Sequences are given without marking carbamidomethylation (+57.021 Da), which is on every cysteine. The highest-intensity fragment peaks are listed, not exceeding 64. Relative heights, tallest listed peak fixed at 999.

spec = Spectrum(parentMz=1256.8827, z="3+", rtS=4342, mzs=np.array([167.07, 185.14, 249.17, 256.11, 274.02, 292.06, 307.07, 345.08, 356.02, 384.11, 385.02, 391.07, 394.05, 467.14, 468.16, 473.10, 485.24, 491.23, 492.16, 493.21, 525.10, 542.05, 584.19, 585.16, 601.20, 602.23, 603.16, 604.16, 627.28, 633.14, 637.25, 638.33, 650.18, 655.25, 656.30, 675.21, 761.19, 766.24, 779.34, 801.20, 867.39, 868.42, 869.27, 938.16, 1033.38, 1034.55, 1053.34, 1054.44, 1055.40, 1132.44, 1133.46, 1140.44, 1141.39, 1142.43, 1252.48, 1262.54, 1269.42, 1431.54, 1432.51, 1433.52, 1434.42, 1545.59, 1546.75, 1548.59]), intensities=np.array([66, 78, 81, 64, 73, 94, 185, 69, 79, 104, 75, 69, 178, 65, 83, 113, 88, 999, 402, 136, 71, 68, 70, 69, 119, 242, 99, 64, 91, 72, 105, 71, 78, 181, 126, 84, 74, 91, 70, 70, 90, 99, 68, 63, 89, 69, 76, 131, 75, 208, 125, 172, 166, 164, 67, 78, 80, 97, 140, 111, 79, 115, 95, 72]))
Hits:
1. PSAQTGICM(ox)AVEGDNCVFDGVIYQSGETFQPSCK - secure
Modifications: oxidation on M9
Chemical formula: C158H242N42O57S4
Theoretical neutral mass: 3767.6212 Da
Error: +1.3 ppm
Bond coverage: 16 of 33
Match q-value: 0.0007
Cleavage: one end was not made by the enzyme
Stretches of unproven order: P1-S2, C8-A10, E12-I22, Y23-Q24, G26-E27, F29-Q30, C33-K34
Assigned peaks: y2 307.07; y3 394.05; y4 491.23; y6 766.24; y7 867.39; y9 1053.34; y10 1140.44; y12 1431.54; b2 185.14; b3 256.11; b4 384.11; b5 485.24; b6 542.05; b7 655.25; b10 1033.38; b11 1132.44; y4-18 473.10; y5-18 601.20; y5-17 602.23; y27-18(2+) 1548.59; b2-18 167.07; b5-18 467.14; b5-17 468.16; b6-17 525.10; b7-18 637.25; b20-18(2+) 1054.44; a7 627.28; y4 M+1 492.16; y5-17 M+1 603.16; b10 M+1 1034.55; b11 M+1 1133.46

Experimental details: Cleaved with trypsin. Precursors were fragmented using HCD. Fragments were measured at unit resolution, so match them within 0.5 m/z.